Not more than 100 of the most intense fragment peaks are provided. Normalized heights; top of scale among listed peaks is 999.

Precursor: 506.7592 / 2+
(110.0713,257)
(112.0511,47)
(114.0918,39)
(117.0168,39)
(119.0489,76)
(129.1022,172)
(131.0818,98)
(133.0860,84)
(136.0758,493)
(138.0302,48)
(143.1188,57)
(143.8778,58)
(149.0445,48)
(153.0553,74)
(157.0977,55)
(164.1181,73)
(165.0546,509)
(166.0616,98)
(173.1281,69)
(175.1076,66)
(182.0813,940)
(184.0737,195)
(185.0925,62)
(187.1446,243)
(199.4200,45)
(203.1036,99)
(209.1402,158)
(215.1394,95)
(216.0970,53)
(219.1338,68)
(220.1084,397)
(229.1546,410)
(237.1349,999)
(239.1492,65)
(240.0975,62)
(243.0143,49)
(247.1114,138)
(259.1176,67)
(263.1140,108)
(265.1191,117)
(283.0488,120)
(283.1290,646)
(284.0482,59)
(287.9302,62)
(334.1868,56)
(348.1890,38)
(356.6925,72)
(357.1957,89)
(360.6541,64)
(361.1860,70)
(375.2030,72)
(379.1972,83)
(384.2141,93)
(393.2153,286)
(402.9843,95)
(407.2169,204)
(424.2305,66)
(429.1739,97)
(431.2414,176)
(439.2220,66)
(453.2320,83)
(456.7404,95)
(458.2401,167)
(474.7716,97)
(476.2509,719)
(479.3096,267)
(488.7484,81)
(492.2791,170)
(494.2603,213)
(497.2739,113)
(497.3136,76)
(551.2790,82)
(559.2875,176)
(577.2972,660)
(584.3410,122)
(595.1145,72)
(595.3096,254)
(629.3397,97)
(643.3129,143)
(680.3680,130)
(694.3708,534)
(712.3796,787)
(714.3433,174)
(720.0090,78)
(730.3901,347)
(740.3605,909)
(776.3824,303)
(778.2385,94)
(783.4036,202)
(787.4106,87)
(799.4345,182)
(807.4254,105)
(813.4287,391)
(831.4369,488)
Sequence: VHPPPTTTY
Reliability: firm, 99%
PTMs: none | Elemental formula: C47H69N11O14 | Calculated mass: 1011.5025 Da | Matched intensity: 41% | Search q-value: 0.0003 | Protein match: GPI-anchor transamidase component PIGT (PIGT, Q969N2) | Protein positions: 296-304 | Measured neutral mass: 1011.504 Da
Annotated peaks:
- 182.08: y1
- 283.13: y2
- 776.38: y7
- 237.13: b2
- 334.19: b3
- 431.24: b4
- 629.34: b6
- 730.39: b7
- 831.44: b8
- 265.12: y2-18
- 712.38: b7-18
- 356.69: b7-18^2
- 813.43: b8-18
- 407.22: b8-18^2
- 209.14: a2
- 393.22: PPPT internal
- 494.26: PPPTT internal
- 595.31: PPPTTT internal
- 110.07: imm(H)
- 136.08: imm(Y)

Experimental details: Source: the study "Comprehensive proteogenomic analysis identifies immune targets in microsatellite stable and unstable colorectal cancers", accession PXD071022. The origin of the sample is Homo sapiens. Conditions of this sample: material: primary tumor tissue (colon); clinical group: colorectal adenocarcinoma; extract: HLA class I peptides (W6/32 immunoprecipitation). The peptides were not produced by a protease digestion step. Acquired on Orbitrap Ascend.